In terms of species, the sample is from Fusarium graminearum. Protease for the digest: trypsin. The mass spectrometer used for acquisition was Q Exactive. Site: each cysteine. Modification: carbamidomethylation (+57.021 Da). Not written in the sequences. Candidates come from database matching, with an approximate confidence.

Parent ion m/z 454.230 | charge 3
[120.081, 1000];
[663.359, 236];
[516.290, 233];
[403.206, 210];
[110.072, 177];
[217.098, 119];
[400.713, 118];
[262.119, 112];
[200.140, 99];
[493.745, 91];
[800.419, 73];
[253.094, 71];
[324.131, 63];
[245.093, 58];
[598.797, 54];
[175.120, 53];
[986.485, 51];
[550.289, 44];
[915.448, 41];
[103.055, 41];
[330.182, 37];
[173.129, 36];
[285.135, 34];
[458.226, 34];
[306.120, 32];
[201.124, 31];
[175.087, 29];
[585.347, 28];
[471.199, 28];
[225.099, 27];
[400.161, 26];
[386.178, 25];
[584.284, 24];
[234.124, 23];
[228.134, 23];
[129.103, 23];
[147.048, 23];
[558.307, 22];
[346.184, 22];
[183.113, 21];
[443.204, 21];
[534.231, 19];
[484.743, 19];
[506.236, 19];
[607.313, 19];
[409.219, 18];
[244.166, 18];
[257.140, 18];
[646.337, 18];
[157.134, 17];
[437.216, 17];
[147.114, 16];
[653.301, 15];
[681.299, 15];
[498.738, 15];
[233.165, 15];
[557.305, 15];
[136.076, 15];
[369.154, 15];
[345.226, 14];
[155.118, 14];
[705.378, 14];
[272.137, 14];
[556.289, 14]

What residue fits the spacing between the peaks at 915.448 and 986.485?
For a gap of 71.037, the match is alanine (A), with residue mass 71.037.

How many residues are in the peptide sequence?
A total of 12 residues.

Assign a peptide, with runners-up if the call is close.
FNIADHFIGGNR
Confidence: 0.99
Other candidates: none

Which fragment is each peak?
110.072 = imm(H); 120.081 = imm(F); 175.120 = y1; 200.140 = int(NI-28); 225.099 = int(DH-28); 228.134 = int(NI); 234.124 = a2; 245.093 = b2-17; 253.094 = int(DH); 257.140 = int(HF-28); 262.119 = b2; 272.137 = y2-17; 285.135 = int(HF); 324.131 = int(ADH); 346.184 = y3; 386.178 = y4-17; 400.161 = int(DHF); 400.713 = y7^2+; 403.206 = y4; 437.216 = int(IADH); 458.226 = y8^2+; 471.199 = int(ADHF); 484.743 = y9-18^2+; 493.745 = y9^2+; 516.290 = y5; 550.289 = y10^2+; 598.797 = y11-17^2+; 607.313 = y11^2+; 646.337 = y6-17; 663.359 = y6; 681.299 = b6-17; 800.419 = y7; 915.448 = y8; 986.485 = y9

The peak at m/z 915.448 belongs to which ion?
m/z 915.448 represents y8, namely the last 8 residues (DHFIGGNR), charge 1+.